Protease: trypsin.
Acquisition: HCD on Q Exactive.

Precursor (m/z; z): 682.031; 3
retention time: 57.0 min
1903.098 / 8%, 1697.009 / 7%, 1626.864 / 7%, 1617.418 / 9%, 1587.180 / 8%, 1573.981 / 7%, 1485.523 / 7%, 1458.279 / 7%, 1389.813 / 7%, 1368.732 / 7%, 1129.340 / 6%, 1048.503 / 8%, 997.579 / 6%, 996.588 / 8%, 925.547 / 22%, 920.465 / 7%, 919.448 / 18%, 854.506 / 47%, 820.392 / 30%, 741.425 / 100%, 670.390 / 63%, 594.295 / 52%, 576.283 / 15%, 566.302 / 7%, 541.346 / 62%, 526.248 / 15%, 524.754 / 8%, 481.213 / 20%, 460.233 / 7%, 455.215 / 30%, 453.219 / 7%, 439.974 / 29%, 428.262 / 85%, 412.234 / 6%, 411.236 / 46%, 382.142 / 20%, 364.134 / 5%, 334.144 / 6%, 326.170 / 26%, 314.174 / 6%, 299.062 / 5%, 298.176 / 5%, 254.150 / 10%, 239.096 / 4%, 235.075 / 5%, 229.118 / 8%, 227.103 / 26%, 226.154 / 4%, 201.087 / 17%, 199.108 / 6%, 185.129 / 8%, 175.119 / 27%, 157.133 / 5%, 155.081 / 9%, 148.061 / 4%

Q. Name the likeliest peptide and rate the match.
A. FSM[Oxidation]VLPEVEAALAEIPGVR (prob. 0.99)

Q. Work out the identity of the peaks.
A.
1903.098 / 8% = ?, 1697.009 / 7% = ?, 1626.864 / 7% = ?, 1617.418 / 9% = ?, 1587.180 / 8% = ?, 1573.981 / 7% = ?, 1485.523 / 7% = ?, 1458.279 / 7% = ?, 1389.813 / 7% = ?, 1368.732 / 7% = ?, 1129.340 / 6% = ?, 1048.503 / 8% = b9, 997.579 / 6% = ?, 996.588 / 8% = y10, 925.547 / 22% = y9, 920.465 / 7% = ?, 919.448 / 18% = ?, 854.506 / 47% = y8, 820.392 / 30% = b7, 741.425 / 100% = y7, 670.390 / 63% = y6, 594.295 / 52% = b5, 576.283 / 15% = b5-H2O, 566.302 / 7% = a5, 541.346 / 62% = y5, 526.248 / 15% = int(PEVEA), 524.754 / 8% = ?, 481.213 / 20% = b4, 460.233 / 7% = ?, 455.215 / 30% = int(PEVE), 453.219 / 7% = a4, 439.974 / 29% = ?, 428.262 / 85% = y4, 412.234 / 6% = ?, 411.236 / 46% = y4-NH3, 382.142 / 20% = b3, 364.134 / 5% = b3-H2O, 334.144 / 6% = int(SM[Oxidation]V), 326.170 / 26% = int(PEV), 314.174 / 6% = ?, 299.062 / 5% = ?, 298.176 / 5% = ?, 254.150 / 10% = int(PGV), 239.096 / 4% = ?, 235.075 / 5% = int(SM[Oxidation]), 229.118 / 8% = int(EV), 227.103 / 26% = int(PE), 226.154 / 4% = ?, 201.087 / 17% = int(EA), 199.108 / 6% = int(PE-CO), 185.129 / 8% = int(AL), 175.119 / 27% = y1, 157.133 / 5% = int(AL-CO), 155.081 / 9% = int(PG), 148.061 / 4% = ?

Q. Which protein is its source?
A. Isochorismatase domain-containing protein 1 (ISOC1, Q96CN7), residues 185 to 203.

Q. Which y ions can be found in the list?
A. y1, y4, y5, y6, y7, y8, y9 and y10.

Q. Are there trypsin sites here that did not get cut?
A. Count: 0.